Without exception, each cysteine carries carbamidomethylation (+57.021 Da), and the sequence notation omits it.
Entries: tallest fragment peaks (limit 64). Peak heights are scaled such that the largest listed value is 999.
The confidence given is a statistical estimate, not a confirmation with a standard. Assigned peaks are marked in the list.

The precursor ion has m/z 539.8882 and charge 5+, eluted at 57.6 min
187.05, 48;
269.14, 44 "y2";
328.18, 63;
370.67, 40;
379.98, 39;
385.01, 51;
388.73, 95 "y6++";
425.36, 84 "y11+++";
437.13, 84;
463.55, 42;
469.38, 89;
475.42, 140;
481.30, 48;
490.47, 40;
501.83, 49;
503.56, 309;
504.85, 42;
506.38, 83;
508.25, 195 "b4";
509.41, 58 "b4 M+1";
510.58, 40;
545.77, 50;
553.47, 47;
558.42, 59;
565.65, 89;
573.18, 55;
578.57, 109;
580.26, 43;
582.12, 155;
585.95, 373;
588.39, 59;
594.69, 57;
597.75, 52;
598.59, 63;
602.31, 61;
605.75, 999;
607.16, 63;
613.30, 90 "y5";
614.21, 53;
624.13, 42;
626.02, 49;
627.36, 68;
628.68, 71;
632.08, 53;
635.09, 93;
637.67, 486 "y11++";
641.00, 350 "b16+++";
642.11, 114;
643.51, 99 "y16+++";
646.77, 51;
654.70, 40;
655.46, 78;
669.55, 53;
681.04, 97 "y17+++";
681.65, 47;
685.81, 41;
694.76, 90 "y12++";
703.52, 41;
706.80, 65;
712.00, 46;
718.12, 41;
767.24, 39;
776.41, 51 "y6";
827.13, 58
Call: DRVHFIFKHKNPLTGEYSEKHL
Match confidence: very high
Modifications: none; Error: +0.6 ppm; Intensity explained: 27%; Organism: Schizosaccharomyces pombe; Measured neutral mass: 2694.405 Da; Order not shown by the fragments: D1-H4, F7-K10, P12-E16, S18-K20, H21-L22

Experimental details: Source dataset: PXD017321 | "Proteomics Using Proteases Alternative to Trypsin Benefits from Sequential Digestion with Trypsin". Sample from Schizosaccharomyces pombe OY26. Sample details: strain: oy26; material: whole cell lysate; extract: in-gel digest with AspN. The protein sample was treated with Asp-N for digestion. For these measurements the instrument was LTQ Orbitrap Elite and fragmentation was done by CID. Fragment masses are of low resolution, good to about 0.5 m/z.